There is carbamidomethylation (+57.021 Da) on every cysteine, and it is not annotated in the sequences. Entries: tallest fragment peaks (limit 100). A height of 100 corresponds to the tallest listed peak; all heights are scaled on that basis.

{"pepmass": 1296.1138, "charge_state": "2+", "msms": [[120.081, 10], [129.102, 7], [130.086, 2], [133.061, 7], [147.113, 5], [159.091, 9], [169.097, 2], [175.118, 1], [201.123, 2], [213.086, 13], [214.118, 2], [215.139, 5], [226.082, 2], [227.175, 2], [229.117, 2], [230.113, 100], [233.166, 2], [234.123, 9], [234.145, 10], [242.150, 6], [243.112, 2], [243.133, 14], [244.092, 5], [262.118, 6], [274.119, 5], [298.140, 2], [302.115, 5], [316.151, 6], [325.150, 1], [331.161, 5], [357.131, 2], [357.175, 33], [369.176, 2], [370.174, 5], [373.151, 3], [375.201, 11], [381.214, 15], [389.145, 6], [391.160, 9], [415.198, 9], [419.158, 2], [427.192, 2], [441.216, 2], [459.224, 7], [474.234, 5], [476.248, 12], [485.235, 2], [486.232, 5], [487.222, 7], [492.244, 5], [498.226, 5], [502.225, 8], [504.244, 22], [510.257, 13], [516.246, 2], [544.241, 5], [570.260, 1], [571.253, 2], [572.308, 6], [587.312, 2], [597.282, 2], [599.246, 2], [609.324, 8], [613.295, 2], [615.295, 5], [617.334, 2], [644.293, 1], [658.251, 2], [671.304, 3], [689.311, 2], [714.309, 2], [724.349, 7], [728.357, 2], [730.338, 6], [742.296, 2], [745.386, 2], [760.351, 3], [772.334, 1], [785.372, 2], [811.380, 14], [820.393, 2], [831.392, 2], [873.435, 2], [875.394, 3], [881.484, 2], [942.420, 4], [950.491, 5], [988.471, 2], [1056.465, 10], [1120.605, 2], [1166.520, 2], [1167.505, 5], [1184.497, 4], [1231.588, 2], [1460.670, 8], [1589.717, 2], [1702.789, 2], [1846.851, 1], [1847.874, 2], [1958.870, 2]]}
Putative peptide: IENFLQGSLEYLQNMSDVEFSK
ID confidence: 90%
Chemical formula: C115H175N27O39S; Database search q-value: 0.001; Order taken from the database: I1-E2, G7-S8, Y11-Q13
Peak identities: 357.175 [b3], 504.244 [b4], 381.214 [y3], 811.380 [y7], 243.133 [b2], 510.257 [y4], 476.248 [a4], 375.201 [int NFL], 234.145 [y2], 120.081 [immonium F], 1056.465 [y9], 391.160 [int ENF], 609.324 [y5], 1460.670 [y12], 129.102 [y1-H2O], 724.349 [y6], 487.222 [b4-NH3], 215.139 [a2], 147.113 [y1], 1167.505 [y10-NH3], 486.232 [b4-H2O], 492.244 [y4-H2O], 942.420 [y8], 373.151 [int ENF-H2O], 1702.789 [y14], 130.086 [y1-NH3], 1166.520 [y10-H2O], 1589.717 [y13], 617.334 [b5], 728.357 [b6-NH3], 745.386 [b6], 785.372 [b7-NH3], 1846.851 [y16]

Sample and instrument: Species listed for the study: Spodoptera frugiperda and Trichoplusia ni. Experimental condition: strain: Sf21; material: cells; extract: tryptic peptides, high pH reversed-phase prefractionated; method: MaxQuant Andromeda peak list, HCD FTMS. Protease used: trypsin. Multiply charged fragments may be listed at their singly charged m/z, since the data were charge-deconvoluted.